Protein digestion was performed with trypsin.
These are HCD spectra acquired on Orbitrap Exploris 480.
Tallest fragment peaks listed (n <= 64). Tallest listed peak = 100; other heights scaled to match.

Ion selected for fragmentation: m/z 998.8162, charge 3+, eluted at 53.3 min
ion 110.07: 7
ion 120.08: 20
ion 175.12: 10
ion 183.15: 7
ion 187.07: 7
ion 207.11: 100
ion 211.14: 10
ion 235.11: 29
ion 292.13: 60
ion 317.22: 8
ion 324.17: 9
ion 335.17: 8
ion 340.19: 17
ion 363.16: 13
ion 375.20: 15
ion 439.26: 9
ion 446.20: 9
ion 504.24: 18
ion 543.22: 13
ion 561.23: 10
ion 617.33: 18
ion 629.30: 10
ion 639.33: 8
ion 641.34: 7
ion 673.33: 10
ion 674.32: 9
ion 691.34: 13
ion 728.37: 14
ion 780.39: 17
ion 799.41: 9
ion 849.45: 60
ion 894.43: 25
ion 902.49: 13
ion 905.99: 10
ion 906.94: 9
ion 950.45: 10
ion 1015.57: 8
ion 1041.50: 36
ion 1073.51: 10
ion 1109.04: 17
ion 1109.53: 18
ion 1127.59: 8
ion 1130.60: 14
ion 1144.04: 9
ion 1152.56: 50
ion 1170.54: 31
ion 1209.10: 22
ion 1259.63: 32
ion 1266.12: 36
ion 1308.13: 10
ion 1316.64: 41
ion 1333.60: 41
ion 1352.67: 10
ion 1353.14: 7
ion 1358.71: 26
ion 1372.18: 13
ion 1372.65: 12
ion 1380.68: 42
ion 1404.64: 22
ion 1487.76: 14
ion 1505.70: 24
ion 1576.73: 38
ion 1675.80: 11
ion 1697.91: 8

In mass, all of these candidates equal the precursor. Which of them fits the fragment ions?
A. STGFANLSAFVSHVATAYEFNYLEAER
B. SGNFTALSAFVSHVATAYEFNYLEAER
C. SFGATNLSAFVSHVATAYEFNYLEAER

C: SFGATNLSAFVSHVATAYEFNYLEAER.

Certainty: very strong, 99%
Ions assigned: 110.07 [immonium H], 120.08 [immonium F], 175.12 [y1], 207.11 [a2], 235.11 [b2], 292.13 [b3], 324.17 [internal-VSH], 335.17 [a4], 363.16 [b4], 375.20 [y3], 446.20 [b5-H2O], 504.24 [y4], 561.23 [b6-NH3], 617.33 [y5], 673.33 [b7-H2O], 674.32 [b7-NH3], 691.34 [b7], 780.39 [y6], 894.43 [y7], 906.94 [y15++], 950.45 [y16++], 1041.50 [y8], 1073.51 [y18++], 1109.04 [y19++], 1144.04 [y20-NH3++], 1152.56 [y20++], 1170.54 [y9], 1209.10 [y21++], 1266.12 [y22++], 1308.13 [y23-NH3++], 1316.64 [y23++], 1333.60 [y10], 1380.68 [y25++], 1404.64 [y11], 1505.70 [y12], 1576.73 [y13], 1675.80 [y14]
Another precursor seems to contribute: GELPLEVEDLEDEVLGLK (2+, m/z 999.03): 187.07 [b2], 317.22 [y3], 639.33 [b6], 902.49 [y8], 1015.57 [y9], 1130.60 [y10], 1259.63 [y11], 1358.71 [y12], 1487.76 [y13]